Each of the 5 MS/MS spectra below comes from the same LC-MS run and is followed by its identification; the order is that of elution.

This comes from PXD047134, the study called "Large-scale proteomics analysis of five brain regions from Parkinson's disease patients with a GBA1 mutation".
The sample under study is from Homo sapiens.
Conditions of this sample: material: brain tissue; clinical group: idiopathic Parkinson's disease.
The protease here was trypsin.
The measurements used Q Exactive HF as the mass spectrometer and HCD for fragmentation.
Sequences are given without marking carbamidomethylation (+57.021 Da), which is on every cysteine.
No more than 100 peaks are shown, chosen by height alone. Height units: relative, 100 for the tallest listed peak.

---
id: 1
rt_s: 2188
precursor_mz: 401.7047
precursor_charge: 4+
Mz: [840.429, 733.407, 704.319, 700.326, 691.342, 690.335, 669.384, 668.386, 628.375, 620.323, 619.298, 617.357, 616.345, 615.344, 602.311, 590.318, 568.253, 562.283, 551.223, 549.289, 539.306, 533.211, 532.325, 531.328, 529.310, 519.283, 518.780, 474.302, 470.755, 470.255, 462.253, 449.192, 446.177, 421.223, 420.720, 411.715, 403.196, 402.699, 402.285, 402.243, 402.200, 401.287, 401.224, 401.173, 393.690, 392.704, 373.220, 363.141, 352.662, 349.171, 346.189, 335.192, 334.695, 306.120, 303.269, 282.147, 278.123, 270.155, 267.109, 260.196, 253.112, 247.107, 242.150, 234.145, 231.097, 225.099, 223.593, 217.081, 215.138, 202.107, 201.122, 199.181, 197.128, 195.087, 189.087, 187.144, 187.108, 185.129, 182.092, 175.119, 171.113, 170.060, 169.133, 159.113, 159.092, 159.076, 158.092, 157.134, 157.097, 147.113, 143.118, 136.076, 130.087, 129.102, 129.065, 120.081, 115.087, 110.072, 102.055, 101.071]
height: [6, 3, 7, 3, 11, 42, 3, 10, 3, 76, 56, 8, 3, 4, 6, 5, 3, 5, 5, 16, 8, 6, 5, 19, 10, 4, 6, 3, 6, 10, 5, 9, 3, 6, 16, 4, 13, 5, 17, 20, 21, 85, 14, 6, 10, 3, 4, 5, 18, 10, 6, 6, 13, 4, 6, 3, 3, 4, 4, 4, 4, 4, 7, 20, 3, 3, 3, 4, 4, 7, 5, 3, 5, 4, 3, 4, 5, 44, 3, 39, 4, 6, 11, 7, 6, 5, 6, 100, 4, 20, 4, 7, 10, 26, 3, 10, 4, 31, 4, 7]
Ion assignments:
* 175.119 = y1
* 110.072 = immonium H
* 531.328 = y5
* 420.720 = y8++
* 334.695 = y6++
* 470.255 = y9++
* 668.386 = y6
* 101.071 = a1
* 421.223 = y8++ 13C
* 470.755 = y9++ 13C
* 518.780 = y10++
* 346.189 = y10+++
* 840.429 = y8
* 158.092 = a2
* 363.141 = b4-NH3
* 551.223 = b6-NH3
* 519.283 = y10++ 13C
* 411.715 = y8-H2O++
* 306.120 = b3-NH3
* 568.253 = b6
* 474.302 = y4
* 669.384 = y6 13C
ID: QGHGTSPVGDHGSLVR
Assignment confidence: probable, 90%
Precursor mass error: +2.1 ppm
Probably mixed in: IAGLCNR (2+, m/z 402.21): b2 185.129, b3 242.150, y3 449.192, y5 619.298, y6 690.335

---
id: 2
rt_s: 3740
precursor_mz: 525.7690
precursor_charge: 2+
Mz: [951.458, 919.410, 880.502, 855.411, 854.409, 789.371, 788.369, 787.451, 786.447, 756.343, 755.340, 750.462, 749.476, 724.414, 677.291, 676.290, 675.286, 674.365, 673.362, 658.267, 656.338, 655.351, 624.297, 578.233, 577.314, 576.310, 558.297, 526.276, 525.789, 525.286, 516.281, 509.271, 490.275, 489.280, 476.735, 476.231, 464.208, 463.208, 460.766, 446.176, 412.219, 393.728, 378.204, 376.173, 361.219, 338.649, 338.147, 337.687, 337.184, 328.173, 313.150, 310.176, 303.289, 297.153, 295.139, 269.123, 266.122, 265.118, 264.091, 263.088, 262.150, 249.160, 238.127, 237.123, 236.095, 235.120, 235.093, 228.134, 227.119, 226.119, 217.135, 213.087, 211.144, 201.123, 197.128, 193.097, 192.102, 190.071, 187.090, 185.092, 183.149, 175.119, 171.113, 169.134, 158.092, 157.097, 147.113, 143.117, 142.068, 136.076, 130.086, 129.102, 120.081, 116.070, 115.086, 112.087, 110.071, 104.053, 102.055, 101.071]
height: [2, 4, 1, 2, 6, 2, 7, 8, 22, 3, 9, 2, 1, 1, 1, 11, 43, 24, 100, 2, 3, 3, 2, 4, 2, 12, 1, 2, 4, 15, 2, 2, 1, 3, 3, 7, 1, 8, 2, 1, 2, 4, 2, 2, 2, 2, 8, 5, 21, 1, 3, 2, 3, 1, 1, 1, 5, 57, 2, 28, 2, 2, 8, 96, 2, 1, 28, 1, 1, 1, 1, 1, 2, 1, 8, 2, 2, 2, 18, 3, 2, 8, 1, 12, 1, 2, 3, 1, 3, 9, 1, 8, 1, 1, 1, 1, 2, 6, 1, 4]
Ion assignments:
* 169.134 = a2
* 136.076 = immonium Y
* 755.340 = y6
* 197.128 = b2
* 129.102 = y1-H2O
* 476.231 = y8++
* 104.053 = immonium M
* 854.409 = y7
* 101.071 = immonium Q
* 147.113 = y1
* 756.343 = y6 13C
* 476.735 = y8++ 13C
* 624.297 = y5
* 951.458 = y8
* 509.271 = y4
* 310.176 = y2
* 855.411 = y7 13C
* 130.086 = y1-NH3
ID: VPVMDAQYK
Assignment confidence: probable, 90%
Precursor mass error: +1.8 ppm
Probably mixed in: TYLPSQVSR (2+, m/z 525.78): y1 175.119, y2 262.150, b2 265.118, y3 361.219, b3 378.204, y4 489.280, y5 576.310, y6 673.362, y7 786.447

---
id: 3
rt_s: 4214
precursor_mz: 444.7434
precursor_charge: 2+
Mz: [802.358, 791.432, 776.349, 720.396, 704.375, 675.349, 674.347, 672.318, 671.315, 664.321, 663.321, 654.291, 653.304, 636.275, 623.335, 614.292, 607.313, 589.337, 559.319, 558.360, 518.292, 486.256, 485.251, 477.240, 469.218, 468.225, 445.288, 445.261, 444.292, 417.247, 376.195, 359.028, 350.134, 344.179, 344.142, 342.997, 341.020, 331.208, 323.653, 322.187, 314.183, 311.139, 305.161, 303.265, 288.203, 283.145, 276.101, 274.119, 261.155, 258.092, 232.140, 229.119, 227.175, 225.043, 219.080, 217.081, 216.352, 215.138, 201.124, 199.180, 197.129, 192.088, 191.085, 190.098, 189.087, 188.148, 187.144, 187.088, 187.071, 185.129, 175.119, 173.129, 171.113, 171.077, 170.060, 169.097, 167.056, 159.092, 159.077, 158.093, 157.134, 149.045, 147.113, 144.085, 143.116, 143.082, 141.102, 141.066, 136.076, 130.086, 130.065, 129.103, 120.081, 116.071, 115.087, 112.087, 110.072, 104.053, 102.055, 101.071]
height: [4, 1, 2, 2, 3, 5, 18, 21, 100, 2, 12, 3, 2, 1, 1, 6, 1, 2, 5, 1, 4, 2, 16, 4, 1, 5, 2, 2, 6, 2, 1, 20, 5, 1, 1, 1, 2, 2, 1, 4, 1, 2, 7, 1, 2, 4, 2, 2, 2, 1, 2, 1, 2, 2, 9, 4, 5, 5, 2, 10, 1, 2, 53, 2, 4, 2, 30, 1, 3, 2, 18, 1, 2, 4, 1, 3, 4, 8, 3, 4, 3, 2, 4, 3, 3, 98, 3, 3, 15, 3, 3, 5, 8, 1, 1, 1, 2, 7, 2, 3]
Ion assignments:
* 187.144 = a2
* 175.119 = y1
* 674.347 = y6
* 559.319 = y5
* 675.349 = y6 13C
* 215.138 = b2
* 158.093 = y1-NH3
* 331.208 = y3
* 188.148 = a2 13C
* 232.140 = y2
* 197.129 = b2-H2O
* 112.087 = immonium R-NH3
* 314.183 = y3-NH3
ID: TLDDIVGR
Assignment confidence: probable, 90%
Precursor mass error: +1.1 ppm

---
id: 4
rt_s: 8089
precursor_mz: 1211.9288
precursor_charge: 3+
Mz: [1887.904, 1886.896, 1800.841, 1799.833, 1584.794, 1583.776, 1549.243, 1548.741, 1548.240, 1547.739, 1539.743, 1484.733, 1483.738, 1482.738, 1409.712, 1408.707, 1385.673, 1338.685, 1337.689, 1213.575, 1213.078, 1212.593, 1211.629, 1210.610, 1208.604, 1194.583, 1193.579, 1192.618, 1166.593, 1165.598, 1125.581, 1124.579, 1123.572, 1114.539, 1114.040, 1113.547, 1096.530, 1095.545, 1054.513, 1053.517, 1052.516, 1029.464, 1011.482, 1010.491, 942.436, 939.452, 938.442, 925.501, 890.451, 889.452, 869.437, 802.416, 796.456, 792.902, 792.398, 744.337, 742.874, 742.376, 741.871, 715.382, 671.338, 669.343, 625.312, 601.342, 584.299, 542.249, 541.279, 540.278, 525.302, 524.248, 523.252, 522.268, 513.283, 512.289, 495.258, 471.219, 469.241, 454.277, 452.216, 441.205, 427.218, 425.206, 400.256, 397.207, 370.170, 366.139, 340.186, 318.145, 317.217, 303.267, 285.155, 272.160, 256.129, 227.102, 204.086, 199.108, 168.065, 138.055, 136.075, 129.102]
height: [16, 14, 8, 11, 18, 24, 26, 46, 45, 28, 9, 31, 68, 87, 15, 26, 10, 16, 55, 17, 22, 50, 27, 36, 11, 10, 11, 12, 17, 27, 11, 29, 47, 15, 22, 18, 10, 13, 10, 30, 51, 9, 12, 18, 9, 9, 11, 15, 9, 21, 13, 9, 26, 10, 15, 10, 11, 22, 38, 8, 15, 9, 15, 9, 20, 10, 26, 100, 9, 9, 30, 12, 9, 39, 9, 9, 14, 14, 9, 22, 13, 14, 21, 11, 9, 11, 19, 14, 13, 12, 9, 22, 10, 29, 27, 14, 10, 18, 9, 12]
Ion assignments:
* 540.278 = b6
* 1482.738 = y13
* 1483.738 = y13 13C
* 1052.516 = y9
* 1123.572 = b12
* 1548.741 = y29++ 13C2
* 1548.240 = y29++ 13C
* 741.871 = y13++
* 1484.733 = y13 13C2
* 523.252 = b6-NH3
* 1053.517 = y9 13C
* 1124.579 = b12 13C
* 227.102 = int PE
* 1547.739 = y29++
* 1165.598 = y10
* 1549.243 = y29++ 13C3
* 541.279 = b6 13C
* 1408.707 = b15
* 1583.776 = y14
* 742.376 = y13++ 13C
* 272.160 = int SAI
* 441.205 = b5
* 1114.040 = y20++ 13C
* 889.452 = y8
* 584.299 = int PQSSAI
* 340.186 = int PEI
* 1113.547 = y20++
* 1010.491 = b11
* 1166.593 = y10 13C
* 1887.904 = y17 13C
* 792.398 = y14++
* 1409.712 = b15 13C
* 1114.539 = y20++ 13C2
* 1886.896 = y17
* 469.241 = int PSANV
* 199.108 = int PT
* 318.145 = int PGY
* 454.277 = y4
* 427.218 = int PEIS
* 317.217 = y3
* 129.102 = y1-H2O
* 522.268 = b6-H2O
* 1192.618 = b13-H2O
* 1193.579 = b13-NH3
* 1799.833 = y16
* 1125.581 = b12 13C2
* 742.874 = y13++ 13C2
* 1054.513 = y9 13C2
* 256.129 = b3
* 792.902 = y14++ 13C
* 1385.673 = y12
* 1194.583 = b13-NH3 13C
* 601.342 = y5
* 890.451 = y8 13C
* 802.416 = y7
* 370.170 = int PSAN
* 285.155 = int ANV
* 471.219 = int PQSSA
* 136.075 = immonium Y
* 715.382 = y6
* 1800.841 = y16 13C
ID: APSANVPQSSAISPTPEISSETPGYIYSSNFHAVK
Assignment confidence: secure, 99%
Precursor mass error: +0.3 ppm

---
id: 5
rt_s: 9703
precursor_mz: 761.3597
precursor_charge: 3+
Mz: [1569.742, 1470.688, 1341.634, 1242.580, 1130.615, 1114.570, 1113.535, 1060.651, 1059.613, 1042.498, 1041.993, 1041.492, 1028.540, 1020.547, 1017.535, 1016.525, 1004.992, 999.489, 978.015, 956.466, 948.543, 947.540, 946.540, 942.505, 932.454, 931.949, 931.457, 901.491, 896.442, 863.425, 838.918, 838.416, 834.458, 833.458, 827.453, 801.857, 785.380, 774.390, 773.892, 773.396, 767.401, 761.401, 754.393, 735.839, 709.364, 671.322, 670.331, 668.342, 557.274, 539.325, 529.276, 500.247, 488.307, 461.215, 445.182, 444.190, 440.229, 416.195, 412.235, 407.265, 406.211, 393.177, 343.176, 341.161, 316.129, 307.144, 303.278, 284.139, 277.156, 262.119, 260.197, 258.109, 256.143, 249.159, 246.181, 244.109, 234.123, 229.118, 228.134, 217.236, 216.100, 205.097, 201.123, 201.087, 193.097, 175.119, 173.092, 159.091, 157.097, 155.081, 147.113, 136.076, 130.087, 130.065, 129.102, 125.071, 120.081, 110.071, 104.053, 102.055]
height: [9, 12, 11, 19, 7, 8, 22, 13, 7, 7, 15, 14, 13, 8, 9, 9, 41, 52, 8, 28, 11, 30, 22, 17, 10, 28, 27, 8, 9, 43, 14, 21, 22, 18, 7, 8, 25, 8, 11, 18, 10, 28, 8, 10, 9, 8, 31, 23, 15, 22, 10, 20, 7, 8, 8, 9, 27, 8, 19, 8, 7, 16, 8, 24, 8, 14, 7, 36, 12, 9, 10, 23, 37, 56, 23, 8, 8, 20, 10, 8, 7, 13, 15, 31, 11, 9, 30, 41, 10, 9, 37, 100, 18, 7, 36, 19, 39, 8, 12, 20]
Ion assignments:
* 136.076 = immonium Y
* 159.091 = immonium W
* 147.113 = y1
* 129.102 = y1-H2O
* 201.087 = b2
* 173.092 = a2
* 931.457 = y15++
* 246.181 = y2
* 258.109 = b3
* 838.416 = y14++
* 102.055 = immonium E
* 130.087 = y1-NH3
* 1041.993 = y17++ 13C
* 838.918 = y14++ 13C
* 1041.492 = y17++
* 104.053 = immonium M
* 709.364 = y12++
* 488.307 = y4
* 1042.498 = y17++ 13C2
ID: AEGYWEELMDTTRPDIEVK
Assignment confidence: secure, 99%
Precursor mass error: +0.0 ppm